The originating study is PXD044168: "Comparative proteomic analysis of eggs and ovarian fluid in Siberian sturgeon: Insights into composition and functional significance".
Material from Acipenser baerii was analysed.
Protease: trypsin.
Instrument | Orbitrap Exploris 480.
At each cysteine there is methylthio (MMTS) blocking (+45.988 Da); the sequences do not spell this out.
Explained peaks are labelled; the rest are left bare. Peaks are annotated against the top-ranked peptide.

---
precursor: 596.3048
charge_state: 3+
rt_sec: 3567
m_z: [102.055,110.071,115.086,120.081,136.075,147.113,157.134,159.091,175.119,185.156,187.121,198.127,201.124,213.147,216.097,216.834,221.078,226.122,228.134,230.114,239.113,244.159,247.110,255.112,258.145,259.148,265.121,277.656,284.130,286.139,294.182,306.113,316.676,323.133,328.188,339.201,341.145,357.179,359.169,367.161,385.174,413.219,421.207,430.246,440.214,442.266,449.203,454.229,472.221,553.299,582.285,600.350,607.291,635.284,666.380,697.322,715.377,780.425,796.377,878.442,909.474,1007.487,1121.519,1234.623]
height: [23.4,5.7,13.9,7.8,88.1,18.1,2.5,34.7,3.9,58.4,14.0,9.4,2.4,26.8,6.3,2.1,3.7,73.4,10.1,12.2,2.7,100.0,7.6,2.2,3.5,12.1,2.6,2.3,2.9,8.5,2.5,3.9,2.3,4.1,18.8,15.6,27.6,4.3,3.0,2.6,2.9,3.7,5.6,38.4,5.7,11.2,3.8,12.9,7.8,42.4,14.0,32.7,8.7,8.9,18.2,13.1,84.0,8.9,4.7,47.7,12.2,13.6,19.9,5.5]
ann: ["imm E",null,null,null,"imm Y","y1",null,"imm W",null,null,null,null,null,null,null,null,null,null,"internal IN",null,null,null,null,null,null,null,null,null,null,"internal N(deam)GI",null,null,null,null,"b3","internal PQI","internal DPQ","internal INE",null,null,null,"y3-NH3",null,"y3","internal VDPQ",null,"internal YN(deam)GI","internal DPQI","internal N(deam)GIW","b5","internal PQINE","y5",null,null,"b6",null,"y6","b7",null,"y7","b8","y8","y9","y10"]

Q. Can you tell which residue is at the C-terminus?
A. Lysine, written K.

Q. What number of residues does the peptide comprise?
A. Residues: 15.

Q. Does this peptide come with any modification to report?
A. Yes, the peptide bears deamidation on N10.

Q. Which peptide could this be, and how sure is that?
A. IVDPQINEYN(deam)GIWPK
ID confidence: almost certain, 99%
Could also be: none close

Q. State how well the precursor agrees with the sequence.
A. With a calculated m/z of 596.3052, the error comes to -0.7 ppm.

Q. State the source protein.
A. Vitellogenin (EOD39_12989, A0A662YPP2, Acipenser ruthenus), residues 68 to 82.

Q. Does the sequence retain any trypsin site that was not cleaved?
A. None.